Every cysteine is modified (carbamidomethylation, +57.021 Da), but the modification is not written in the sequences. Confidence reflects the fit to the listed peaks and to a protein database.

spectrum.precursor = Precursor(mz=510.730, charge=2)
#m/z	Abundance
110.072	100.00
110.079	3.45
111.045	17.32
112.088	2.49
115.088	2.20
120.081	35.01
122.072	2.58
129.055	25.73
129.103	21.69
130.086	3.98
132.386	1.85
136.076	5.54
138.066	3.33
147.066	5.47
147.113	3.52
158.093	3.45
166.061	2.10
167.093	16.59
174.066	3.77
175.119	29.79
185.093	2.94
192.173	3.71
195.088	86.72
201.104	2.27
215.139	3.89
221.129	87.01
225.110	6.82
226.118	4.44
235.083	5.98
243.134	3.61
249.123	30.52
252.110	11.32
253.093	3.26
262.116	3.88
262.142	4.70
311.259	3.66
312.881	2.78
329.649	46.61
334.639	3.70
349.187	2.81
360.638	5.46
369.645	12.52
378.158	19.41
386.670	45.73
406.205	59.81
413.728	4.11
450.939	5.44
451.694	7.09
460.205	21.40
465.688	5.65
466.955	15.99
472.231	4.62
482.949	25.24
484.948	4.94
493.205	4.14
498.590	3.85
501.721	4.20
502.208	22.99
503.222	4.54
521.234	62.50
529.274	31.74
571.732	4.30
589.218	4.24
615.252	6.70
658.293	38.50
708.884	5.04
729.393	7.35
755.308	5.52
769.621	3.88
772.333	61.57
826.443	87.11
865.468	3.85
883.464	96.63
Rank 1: TFNHDGSSR - 0.99
Formula: C41H61N15O16
Calculated mass: 1019.4421 Da
Bonds covered: 7 of 8
Taxon: Homo sapiens
Stretches of unproven order: none
Ion assignments: y1 (175.119) | y3 (349.187) | y4 (406.205) | y5 (521.234) | y6 (658.293) | y6^2+ (329.649) | y7 (772.333) | y7^2+ (386.670) | y8^2+ (460.205) | b2 (249.123) | b5 (615.252) | y1-NH3 (158.093) | y5-H2O (503.222) | y7-NH3 (755.308) | y7-NH3^2+ (378.158) | y8-NH3^2+ (451.694) | a2 (221.129) | prec-H2O^2+ (501.721) | internal NH (252.110) | internal HD (253.093) | imm H (110.072) | imm R-NH3 (112.088) | imm F (120.081)
Probable co-eluting peptide: HGPSLPQER (2+, m/z 510.77): b2 (195.088) | y4 (529.274) | y6 (729.393) | y7 (826.443) | y8 (883.464)

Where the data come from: The analysed material came from Homo sapiens. Acquired with HCD fragmentation.